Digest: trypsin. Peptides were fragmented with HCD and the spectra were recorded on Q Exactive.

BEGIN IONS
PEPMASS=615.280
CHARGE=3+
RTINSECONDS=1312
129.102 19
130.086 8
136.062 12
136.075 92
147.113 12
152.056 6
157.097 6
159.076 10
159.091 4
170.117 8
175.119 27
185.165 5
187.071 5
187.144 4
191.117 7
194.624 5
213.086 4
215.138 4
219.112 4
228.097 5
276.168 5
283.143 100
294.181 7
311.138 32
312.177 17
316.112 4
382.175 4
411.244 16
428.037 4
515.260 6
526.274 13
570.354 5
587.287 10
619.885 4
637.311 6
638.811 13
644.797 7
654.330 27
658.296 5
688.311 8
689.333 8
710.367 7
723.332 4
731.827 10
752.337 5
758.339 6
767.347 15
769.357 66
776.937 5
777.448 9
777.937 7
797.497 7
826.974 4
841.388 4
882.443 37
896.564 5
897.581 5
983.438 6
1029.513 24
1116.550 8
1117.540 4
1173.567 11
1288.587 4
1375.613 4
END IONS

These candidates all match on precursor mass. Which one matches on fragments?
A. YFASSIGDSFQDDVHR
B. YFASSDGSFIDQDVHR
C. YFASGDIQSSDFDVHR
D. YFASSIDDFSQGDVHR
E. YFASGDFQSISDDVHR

B = YFASSDGSFIDQDVHR. Matching the b and y ions to the spectrum gives 14 for A, 20 for B, 10 for C, 12 for D and 10 for E.

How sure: confident
Fragment ions: 283.143 [a2]; 136.075 [Y immonium]; 769.357 [y6]; 882.443 [y7]; 311.138 [b2]; 654.330 [y5]; 175.119 [y1]; 1029.513 [y8]; 312.177 [y2]; 411.244 [y3]; 767.347 [y14++]; 526.274 [y4]; 1173.567 [y10]; 587.287 [y10++]; 731.827 [y13++]; 159.076 [int. AS]; 1116.550 [y9]; 688.311 [y12++]; 191.117 [int. FA-CO]; 644.797 [y11++]; 515.260 [y8++]; 758.339 [y14-H2O++]; 637.311 [y5-NH3]; 752.337 [y6-NH3]; 219.112 [int. FA]; 382.175 [b3]; 1375.613 [y12]; 1288.587 [y11]